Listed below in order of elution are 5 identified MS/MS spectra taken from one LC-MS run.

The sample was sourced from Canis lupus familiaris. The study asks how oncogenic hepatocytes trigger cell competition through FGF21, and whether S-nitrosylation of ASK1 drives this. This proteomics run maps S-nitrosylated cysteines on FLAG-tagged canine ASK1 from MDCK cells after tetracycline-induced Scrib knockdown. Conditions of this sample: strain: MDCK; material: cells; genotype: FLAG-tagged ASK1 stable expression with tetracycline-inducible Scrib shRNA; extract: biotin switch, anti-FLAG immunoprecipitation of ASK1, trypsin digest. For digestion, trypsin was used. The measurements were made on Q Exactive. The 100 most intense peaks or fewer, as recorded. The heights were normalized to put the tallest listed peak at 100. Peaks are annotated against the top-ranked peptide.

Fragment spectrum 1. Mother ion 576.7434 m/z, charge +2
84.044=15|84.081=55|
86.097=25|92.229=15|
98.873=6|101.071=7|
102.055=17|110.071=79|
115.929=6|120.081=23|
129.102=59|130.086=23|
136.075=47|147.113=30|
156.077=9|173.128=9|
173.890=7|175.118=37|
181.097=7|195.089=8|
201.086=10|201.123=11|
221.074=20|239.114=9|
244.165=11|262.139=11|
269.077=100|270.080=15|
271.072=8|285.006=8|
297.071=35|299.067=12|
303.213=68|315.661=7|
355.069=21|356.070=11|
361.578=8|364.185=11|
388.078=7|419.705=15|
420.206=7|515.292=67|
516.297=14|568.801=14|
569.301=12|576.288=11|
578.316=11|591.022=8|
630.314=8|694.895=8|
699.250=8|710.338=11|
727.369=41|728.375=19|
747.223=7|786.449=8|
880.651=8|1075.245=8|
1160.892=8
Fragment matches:
175.118 y1
303.213 y2
515.292 y4
630.314 y5
315.661 y5 2+
727.369 y6
364.185 y6 2+
297.071 b2
710.338 y6-NH3
419.705 y7-H2O 2+
269.077 a2
84.044 imm. E-H2O
84.081 imm. K-NH3
102.055 imm. E
120.081 imm. F
270.080 a2 isotope
420.206 y7-H2O 2+ isotope
516.297 y4 isotope
728.375 y6 isotope
Candidate: C[+45.9877]FEPDPDKR
Reliability: high, 90%

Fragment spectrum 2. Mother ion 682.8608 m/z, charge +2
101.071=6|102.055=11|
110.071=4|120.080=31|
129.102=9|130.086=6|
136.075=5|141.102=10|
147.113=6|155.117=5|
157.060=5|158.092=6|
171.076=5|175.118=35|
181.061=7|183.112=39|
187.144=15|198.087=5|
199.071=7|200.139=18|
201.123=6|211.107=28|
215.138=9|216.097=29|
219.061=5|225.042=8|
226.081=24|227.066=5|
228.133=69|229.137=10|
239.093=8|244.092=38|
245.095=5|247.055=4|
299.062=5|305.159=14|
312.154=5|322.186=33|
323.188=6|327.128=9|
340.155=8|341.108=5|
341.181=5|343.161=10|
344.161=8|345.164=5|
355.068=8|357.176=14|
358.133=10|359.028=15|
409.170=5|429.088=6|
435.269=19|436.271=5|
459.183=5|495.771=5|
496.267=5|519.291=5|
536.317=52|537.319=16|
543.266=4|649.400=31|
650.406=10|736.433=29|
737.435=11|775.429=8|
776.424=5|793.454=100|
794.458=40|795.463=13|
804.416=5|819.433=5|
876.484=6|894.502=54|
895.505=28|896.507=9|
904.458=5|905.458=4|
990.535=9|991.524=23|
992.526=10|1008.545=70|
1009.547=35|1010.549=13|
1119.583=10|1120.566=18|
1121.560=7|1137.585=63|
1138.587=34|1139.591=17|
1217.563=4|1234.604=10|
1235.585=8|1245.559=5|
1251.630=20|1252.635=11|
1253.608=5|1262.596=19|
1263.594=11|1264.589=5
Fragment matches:
175.118 y1
322.186 y2
435.269 y3
536.317 y4
649.400 y5
736.433 y6
793.454 y7
894.502 y8
1008.545 y9
1137.585 y10
1251.630 y11
228.133 b2
357.176 b3
158.092 y1-NH3
305.159 y2-NH3
519.291 y4-NH3
876.484 y8-H2O
990.535 y9-H2O
991.524 y9-NH3
495.771 y9-H2O 2+
1119.583 y10-H2O
1120.566 y10-NH3
1234.604 y11-NH3
211.107 b2-NH3
200.139 a2
183.112 SI-H2O internal
187.144 IT-CO internal
198.087 NT-H2O internal
201.123 SI internal
215.138 IT internal
216.097 NT internal
226.081 NE-H2O internal
244.092 NE internal
358.133 NEN internal
459.183 NENT internal
102.055 imm. E
120.080 imm. F
229.137 b2 isotope
245.095 NE internal isotope
323.188 y2 isotope
436.271 y3 isotope
537.319 y4 isotope
650.406 y5 isotope
737.435 y6 isotope
794.458 y7 isotope
795.463 y7 2nd isotope
895.505 y8 isotope
896.507 y8 2nd isotope
992.526 y9-NH3 isotope
1009.547 y9 isotope
1010.549 y9 2nd isotope
1121.560 y10-NH3 isotope
1138.587 y10 isotope
1139.591 y10 2nd isotope
1252.635 y11 isotope
Candidate: INENTGSITIFR
Reliability: very high, 99%

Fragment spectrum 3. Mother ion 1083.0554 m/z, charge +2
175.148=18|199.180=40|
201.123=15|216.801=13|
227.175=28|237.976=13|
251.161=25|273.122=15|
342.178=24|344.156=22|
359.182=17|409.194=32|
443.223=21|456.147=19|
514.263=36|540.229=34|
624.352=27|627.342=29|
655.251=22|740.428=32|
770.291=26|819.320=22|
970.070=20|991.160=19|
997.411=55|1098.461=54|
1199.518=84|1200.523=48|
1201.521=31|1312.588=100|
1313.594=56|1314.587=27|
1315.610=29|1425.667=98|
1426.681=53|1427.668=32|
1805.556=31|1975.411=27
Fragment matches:
409.194 y3
540.229 y4
655.251 y5
770.291 y6
997.411 y9
1098.461 y10
1199.518 y11
1312.588 y12
1425.667 y13
227.175 b2
740.428 b8
199.180 a2
342.178 GANV internal
344.156 TGAN internal
1200.523 y11 isotope
1201.521 y11 2nd isotope
1313.594 y12 isotope
1314.587 y12 2nd isotope
1426.681 y13 isotope
Candidate: ILATGANVILTTGGIDDMC[+45.9877]LK
Reliability: high, 90%

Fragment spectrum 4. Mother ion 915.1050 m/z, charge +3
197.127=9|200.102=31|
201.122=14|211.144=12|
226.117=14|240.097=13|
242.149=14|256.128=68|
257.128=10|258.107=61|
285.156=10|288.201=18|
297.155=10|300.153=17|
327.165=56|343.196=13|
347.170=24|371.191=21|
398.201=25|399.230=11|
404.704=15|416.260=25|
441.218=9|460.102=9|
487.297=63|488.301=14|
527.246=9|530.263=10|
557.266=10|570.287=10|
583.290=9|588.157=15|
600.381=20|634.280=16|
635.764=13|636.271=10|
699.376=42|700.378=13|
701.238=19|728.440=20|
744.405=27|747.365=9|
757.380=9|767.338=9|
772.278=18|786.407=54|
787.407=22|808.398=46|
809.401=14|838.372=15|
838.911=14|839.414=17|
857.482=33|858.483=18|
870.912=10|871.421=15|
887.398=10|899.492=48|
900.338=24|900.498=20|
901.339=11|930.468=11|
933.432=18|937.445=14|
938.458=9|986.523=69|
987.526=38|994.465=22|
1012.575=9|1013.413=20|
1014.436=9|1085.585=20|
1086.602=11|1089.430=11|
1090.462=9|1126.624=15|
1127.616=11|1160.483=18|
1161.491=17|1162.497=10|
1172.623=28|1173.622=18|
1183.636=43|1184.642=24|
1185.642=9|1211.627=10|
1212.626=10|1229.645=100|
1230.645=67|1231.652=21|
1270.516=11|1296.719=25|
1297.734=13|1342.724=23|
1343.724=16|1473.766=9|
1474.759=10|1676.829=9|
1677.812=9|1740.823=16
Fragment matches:
288.201 y2
416.260 y3
487.297 y4
600.381 y5
728.440 y6
857.482 y7
986.523 y8
1085.585 y9
1172.623 y10
1229.645 y11
1342.724 y12
1473.766 y13
460.102 b3
588.157 b4
701.238 b5
772.278 b6
900.338 b7
1013.413 b8
1270.516 b10
399.230 y3-NH3
1211.627 y11-H2O
371.191 IQE internal
488.301 y4 isotope
858.483 y7 isotope
901.339 b7 isotope
987.526 y8 isotope
1173.622 y10 isotope
1212.626 y11-H2O isotope
1230.645 y11 isotope
1231.652 y11 2nd isotope
1343.724 y12 isotope
1474.759 y13 isotope
Candidate: YC[+45.9877]M[+15.9949]QLAQIQEMIGSVEEQLAQLR
Reliability: high, 90%

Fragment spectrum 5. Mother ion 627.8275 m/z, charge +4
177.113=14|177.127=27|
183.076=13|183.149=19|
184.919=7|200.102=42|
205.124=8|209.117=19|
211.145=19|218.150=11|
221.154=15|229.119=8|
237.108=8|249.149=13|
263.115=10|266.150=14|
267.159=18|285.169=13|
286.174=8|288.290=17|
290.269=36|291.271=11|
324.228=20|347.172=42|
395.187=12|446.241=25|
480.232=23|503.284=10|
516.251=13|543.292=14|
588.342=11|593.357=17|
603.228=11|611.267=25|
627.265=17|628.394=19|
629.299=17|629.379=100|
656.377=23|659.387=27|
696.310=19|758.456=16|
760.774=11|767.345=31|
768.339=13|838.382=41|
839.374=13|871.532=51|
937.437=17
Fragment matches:
218.150 y2
480.232 y4
696.310 y6
767.345 y7
838.382 y8
200.102 b2
347.172 b3
446.241 b4
543.292 b5
656.377 b6
183.076 b2-NH3
286.174 VSV internal
Candidate: AQFVPLPVSVSVEFAVAATDC[+45.9877]IAK
Reliability: high, 90%